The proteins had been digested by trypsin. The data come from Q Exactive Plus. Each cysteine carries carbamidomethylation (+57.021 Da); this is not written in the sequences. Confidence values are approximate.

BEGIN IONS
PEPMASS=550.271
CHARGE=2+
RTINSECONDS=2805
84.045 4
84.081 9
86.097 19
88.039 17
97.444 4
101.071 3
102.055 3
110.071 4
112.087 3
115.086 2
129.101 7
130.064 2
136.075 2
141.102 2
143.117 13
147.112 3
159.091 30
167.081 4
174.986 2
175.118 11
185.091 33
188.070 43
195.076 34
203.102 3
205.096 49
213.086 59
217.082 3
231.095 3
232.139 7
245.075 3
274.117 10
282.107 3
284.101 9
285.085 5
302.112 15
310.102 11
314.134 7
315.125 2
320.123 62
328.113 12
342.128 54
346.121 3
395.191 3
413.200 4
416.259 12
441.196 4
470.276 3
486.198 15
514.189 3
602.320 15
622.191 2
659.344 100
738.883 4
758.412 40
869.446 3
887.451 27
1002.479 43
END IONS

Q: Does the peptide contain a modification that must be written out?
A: Modifications to report: none.

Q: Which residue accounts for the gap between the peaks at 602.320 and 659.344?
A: Taking the difference yields 57.024, in agreement with glycine (G), residue mass 57.021.

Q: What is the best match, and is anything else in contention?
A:
1. PDEVGGEALGR: 99%

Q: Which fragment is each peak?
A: 84.045 = imm. E-H2O | 86.097 = imm. L/I | 88.039 = imm. D | 102.055 = imm. E | 112.087 = imm. R-NH3 | 175.118 = y(1) | 185.091 = a(2) | 195.076 = b(2)-H2O | 213.086 = b(2) | 217.082 = int(DE-CO) | 232.139 = y(2) | 245.075 = int(DE) | 314.134 = a(3) | 342.128 = b(3) | 413.200 = a(4) | 416.259 = y(4) | 441.196 = b(4) | 602.320 = y(6) | 659.344 = y(7) | 758.412 = y(8) | 869.446 = y(9)-H2O | 887.451 = y(9) | 1002.479 = y(10)

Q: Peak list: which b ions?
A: b2, b3 and b4.

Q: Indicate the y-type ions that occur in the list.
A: y1, y2, y4, y6, y7, y8, y9 and y10.

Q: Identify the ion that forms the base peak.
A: The signal at m/z 659.344 is annotated y(7): the last 7 residues (GGEALGR), charge 1+.

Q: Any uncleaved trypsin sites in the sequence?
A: The peptide contains none.